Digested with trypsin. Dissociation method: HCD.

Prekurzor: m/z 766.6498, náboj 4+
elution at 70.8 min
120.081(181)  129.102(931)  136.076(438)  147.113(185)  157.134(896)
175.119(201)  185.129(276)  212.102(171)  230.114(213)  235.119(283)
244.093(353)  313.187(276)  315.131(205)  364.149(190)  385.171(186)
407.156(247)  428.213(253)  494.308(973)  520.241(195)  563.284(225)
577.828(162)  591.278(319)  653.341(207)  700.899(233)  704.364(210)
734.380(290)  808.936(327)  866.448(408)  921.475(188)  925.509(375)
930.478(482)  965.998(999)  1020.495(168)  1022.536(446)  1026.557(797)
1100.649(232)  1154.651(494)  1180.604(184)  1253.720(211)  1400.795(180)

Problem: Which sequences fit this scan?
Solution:
- AIQDYLSTQLAQDSEFVKTGSSSLPHLK (0.99)

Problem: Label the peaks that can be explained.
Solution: 120.08 -> immonium F | 129.10 -> y1-H2O | 136.08 -> immonium Y | 147.11 -> y1 | 157.13 -> a2 | 185.13 -> b2 | 212.10 -> internal-TQ-H2O | 230.11 -> internal-TQ | 235.12 -> internal-PH | 244.09 -> internal-QD | 313.19 -> b3 | 315.13 -> internal-AQD | 364.15 -> internal-SEF | 407.16 -> internal-QDY | 428.21 -> b4 | 494.31 -> y4 | 520.24 -> internal-IQDY | 563.28 -> a5 | 577.83 -> y11++ | 591.28 -> b5 | 700.90 -> y13++ | 704.36 -> b6 | 808.94 -> y15++ | 866.45 -> y16++ | 921.48 -> y17-H2O++ | 925.51 -> y9 | 930.48 -> y17++ | 966.00 -> y18++ | 1020.50 -> b9 | 1022.54 -> y19++ | 1026.56 -> y10 | 1154.65 -> y11 | 1180.60 -> y22++ | 1253.72 -> y12 | 1400.80 -> y13

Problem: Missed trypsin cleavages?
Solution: Count: 1. Location: after K18.